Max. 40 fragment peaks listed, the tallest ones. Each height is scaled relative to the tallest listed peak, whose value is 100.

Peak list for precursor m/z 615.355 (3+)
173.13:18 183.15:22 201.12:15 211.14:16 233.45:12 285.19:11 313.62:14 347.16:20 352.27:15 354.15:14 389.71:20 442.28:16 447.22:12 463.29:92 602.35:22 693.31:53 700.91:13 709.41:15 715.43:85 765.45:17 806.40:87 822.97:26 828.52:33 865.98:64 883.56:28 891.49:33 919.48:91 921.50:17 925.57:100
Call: ISNIQDLLPLLEQVVK plus a sodium ion in place of a proton (+21.982 Da), site not determined, probable
Peak labels:
ion	m/z
y8	925.57
y8^2	463.29
b8	919.48
b7	806.40
y6	715.43
y15^2	865.98
b6	693.31
a8	891.49
y7	828.52
y5	602.35
internal LP-28	183.15
y3^2	173.13
y13^2	765.45
internal LP	211.14
b2	201.12

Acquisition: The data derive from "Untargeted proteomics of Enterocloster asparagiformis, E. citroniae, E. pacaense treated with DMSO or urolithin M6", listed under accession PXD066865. Sample details: material: cell lysate; treatment: vehicle (DMSO); time: 4 h. Digestion enzyme: trypsin. The spectra were recorded on Orbitrap Fusion.